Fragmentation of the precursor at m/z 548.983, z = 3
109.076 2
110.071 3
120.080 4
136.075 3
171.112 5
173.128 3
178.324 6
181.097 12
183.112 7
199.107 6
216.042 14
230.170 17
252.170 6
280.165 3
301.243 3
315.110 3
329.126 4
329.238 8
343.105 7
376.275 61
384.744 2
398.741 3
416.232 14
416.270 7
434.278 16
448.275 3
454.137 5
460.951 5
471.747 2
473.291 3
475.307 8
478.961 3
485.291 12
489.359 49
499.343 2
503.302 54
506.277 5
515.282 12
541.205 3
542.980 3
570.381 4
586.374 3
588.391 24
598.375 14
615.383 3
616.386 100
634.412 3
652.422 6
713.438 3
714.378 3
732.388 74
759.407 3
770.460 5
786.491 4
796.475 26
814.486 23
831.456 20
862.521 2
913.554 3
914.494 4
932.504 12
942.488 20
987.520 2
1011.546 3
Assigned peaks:
- y1 +K(tmt), 376.275
- y2 +L, 489.359
- y3 +Y(ph), 732.388
- y4 +V, 831.456
- y4^2+, 416.232
- y5 +T, 932.504
- y6^2+ +P, 515.282
- b1 +(tmt)-V, 329.238
- b2 +S, 416.270
- b3 +S, 503.302
- b4 +L, 616.386
- b5 +P, 713.438
- b6 +T, 814.486
- b7 +V, 913.554
- y3-18, 714.378
- y5-18, 914.494
- y6-18, 1011.546
- y6-18^2+, 506.277
- b3-18, 485.291
- b4-18, 598.375
- b6-18, 796.475
- a1, 301.243
- a3, 475.307
- a4, 588.391
- a6, 786.491
- precursor-18^3+, 542.980
- PT-28 internal, 171.112
- PT-18 internal, 181.097
- PT internal, 199.107
- VY(ph)-28 internal, 315.110
- VY(ph) internal, 343.105
- PTVY(ph) internal, 541.205
- immonium Y, 136.075
- immonium Y(ph), 216.042
- intact tag, 230.170
Assignment: (tmt)-VSSLPTVY(ph)LK(tmt)
Reliability: 99%
Runners-up: nothing close
Calculated monoisotopic mass: 1643.9305 Da
Intensity explained: 82%
Bond coverage: 9 of 9
Precursor neutral mass: 1643.927 Da
Order not fixed by the main ion series: none

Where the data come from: Sampled organism(s): Mus musculus. Sample details: strain: C57BL/6J; material: quadriceps muscle; extract: TiO2 phosphopeptide enrichment (acetyl-lysine flow-through); sex: female; mixed groups: young, aged, aged + Corylin, pooled reference. Proteolysis: trypsin. Spectra from Orbitrap Fusion Lumos.